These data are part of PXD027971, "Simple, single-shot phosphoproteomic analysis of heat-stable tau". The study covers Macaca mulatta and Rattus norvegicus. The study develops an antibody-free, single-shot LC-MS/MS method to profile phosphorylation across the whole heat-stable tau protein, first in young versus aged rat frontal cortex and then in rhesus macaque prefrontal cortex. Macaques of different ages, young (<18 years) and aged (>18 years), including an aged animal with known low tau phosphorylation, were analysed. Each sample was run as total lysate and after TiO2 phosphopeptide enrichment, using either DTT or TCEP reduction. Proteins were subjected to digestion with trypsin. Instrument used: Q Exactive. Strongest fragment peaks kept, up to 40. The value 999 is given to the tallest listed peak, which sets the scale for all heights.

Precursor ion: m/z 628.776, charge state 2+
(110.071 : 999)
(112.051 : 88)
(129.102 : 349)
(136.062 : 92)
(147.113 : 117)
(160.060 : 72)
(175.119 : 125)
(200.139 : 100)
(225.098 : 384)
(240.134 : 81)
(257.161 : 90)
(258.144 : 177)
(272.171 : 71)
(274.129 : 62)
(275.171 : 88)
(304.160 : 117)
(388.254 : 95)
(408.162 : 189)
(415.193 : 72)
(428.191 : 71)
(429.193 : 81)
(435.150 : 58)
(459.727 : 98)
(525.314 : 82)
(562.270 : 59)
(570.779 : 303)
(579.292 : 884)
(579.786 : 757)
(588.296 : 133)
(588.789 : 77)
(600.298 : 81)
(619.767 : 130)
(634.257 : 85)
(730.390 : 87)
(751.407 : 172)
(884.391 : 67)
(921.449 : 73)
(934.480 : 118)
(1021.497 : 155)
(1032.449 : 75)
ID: HSGGS[Phospho]PEHLQK
How sure: secure, 99%
Bonds covered: 6 of 10
Neutral mass: 1255.537 Da
Stretches of unproven order: H1-S2, G3-S5, P6-E7
Interpreted peaks: 110.071 imm(H); 129.102 y1-H2O+; 147.113 y1+; 225.098 b2+; 257.161 y2-H2O+; 258.144 y2-NH3+; 275.171 y2+; 388.254 y3+; 408.162 b5-H3PO4+; 435.150 b8++; 525.314 y4+; 579.786 precursor-H3PO4++; 619.767 precursor-H2O++; 634.257 b7-H3PO4+; 751.407 y6+; 884.391 b9-H3PO4+; 934.480 y9-H3PO4+; 1021.497 y10-H3PO4+; 1032.449 y9+